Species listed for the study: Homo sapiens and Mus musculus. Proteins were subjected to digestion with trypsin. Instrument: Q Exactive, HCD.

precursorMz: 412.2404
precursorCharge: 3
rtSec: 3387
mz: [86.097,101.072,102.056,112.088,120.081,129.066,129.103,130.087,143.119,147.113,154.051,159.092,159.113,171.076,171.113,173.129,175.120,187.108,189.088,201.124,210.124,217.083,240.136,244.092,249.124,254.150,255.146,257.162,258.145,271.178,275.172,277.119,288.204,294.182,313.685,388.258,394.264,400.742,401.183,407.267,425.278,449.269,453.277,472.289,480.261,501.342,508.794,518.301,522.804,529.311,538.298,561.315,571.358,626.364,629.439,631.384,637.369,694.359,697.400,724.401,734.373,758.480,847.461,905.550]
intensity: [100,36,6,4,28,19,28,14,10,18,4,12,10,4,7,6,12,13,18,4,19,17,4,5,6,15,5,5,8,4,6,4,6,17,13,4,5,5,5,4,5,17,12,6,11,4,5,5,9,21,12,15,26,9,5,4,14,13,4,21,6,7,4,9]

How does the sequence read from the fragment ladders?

For the precursor at m/z 412.2404 in charge state 3+, the neutral mass is 1233.699 Da.

y ions: C-terminus first, starting mass water plus a proton (19.018):
y1 147.113: +128.095 = K
y2 275.172: +128.059 = Q
y3 388.258: +113.086 = L/I
y4 501.342: +113.084 = L/I
y5 629.439: +128.097 = K
y6 758.480: +129.041 = E
y7 905.550: +147.070 = F
Interval from the last y ion to the full peptide (MH+): 329.16 = an unresolved gap

b ions: N-terminus first, starting mass one proton (1.007):
b2 201.124: +200.117 = a gap consistent with L/I + S, or T + V
b? 734.373: +533.249 = an unresolved gap
b? 847.461: +113.088 = L/I
End of the b ladder to MH+ - H2O: 369.24 = an unresolved gap

Joining the ladders at b 201.124 and y 905.550: 129.04 = E

So far the sequence reads <200.117>EFEKLLQK, with masses in place of the unread parts. Mass does not tell L from I, so L stands for either.

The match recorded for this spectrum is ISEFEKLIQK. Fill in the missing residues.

- IS: calculated 200.116, observed 200.117
Calculated mass 1233.697 Da; observed 1233.699 Da.

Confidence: 0.99
Annotated peaks:
147.113  y1
275.172  y2
388.258  y3
501.342  y4
629.439  y5
758.480  y6
905.550  y7
453.277  y7²⁺
561.315  y9²⁺
201.124  b2
734.373  b6
847.461  b7
129.103  y1-H2O
130.087  y1-NH3
257.162  y2-H2O
258.145  y2-NH3
508.794  y8-H2O²⁺
173.129  a2
518.301  internal FEKL
86.097  immonium L/I
101.072  immonium Q
102.056  immonium E
120.081  immonium F